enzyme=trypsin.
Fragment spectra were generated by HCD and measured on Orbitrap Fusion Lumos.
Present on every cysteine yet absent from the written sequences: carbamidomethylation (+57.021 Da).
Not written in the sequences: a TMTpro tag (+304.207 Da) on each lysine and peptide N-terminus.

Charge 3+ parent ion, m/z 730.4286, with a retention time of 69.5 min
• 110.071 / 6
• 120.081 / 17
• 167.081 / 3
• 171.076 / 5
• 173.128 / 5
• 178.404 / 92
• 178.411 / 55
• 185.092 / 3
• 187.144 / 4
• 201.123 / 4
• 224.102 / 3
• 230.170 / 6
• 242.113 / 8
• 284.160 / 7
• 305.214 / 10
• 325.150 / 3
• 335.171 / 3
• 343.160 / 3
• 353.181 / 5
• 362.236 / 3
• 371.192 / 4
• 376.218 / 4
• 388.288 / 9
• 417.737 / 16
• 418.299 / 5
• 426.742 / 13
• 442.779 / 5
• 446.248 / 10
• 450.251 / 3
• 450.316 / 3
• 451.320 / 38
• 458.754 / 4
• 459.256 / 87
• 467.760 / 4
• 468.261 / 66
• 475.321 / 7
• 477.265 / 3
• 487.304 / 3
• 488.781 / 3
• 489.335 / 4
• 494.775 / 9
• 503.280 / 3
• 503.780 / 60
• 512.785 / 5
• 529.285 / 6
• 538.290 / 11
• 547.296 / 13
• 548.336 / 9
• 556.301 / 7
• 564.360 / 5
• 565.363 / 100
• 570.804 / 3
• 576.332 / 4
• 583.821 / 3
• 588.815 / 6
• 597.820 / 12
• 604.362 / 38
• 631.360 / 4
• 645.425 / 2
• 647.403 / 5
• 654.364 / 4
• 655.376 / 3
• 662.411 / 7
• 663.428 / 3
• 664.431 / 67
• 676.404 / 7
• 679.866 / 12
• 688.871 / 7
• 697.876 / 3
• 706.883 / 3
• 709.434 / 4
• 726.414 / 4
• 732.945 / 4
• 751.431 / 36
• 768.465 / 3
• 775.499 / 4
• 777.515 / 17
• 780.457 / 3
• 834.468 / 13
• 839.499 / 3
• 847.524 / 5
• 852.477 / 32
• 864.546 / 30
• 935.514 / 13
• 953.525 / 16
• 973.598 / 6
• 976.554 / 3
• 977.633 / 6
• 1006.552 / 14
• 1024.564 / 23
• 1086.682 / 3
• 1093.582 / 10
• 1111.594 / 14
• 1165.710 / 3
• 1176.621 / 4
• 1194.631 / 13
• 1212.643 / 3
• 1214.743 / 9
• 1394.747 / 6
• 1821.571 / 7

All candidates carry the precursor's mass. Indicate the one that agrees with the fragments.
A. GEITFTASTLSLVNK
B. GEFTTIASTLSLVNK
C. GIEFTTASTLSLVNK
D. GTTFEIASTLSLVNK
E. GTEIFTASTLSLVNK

Answer: C
Counting the matched b and y ions gives 14 for A, 12 for B, 16 for C, 12 for D and 13 for E.

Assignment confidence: high
Annotated peaks: 120.081: Imm-F, 173.128: LS-CO internal, 201.123: LS internal, 305.214: tag ion, 362.236: b1, 451.320: y1, 475.321: b2, 548.336: y2-NH3, 565.363: y2, 604.362: b3, 647.403: y3-NH3, 664.431: y3, 751.431: b4, 777.515: y4, 834.468: b5-H2O, 847.524: y5-NH3, 852.477: b5, 864.546: y5, 935.514: b6-H2O, 953.525: b6, 977.633: y6, 1006.552: b7-H2O, 1024.564: b7, 1093.582: b8-H2O, 1111.594: b8, 1165.710: y8, 1194.631: b9-H2O, 1212.643: b9, 1394.747: b11-H2O